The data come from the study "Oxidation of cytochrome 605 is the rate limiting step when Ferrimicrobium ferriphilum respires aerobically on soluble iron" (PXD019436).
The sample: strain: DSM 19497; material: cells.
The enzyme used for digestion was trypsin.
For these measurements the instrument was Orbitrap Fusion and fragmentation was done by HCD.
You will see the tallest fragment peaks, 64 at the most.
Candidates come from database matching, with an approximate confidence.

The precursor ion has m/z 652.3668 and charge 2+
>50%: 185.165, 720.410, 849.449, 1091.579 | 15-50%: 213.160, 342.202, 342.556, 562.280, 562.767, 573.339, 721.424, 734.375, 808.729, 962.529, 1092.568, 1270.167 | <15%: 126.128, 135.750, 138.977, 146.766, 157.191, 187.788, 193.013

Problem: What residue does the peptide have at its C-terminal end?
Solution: Lysine, symbol K.

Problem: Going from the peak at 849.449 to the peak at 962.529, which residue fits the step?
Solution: Here the gap is 113.080, a match for leucine or isoleucine (L/I) with its residue mass of 113.084.

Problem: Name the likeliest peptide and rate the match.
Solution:
#1 LVELEFAQNIK - 99%

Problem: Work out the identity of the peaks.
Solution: 185.165 -> a2, 213.160 -> b2, 342.202 -> b3, 573.339 -> y5, 720.410 -> y6, 849.449 -> y7, 962.529 -> y8, 1091.579 -> y9

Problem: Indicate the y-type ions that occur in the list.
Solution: y5, y6, y7, y8 and y9.

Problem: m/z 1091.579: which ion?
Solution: That's y9 at m/z 1091.579, in other words the last 9 residues (ELEFAQNIK), charge 1+.

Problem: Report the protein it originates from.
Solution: DNA-directed RNA polymerase subunit beta' (rpoC, A0A0D8FX28), residues 479 to 489.

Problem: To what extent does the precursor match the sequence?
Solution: The expected m/z is 652.3665, making the error +0.5 ppm.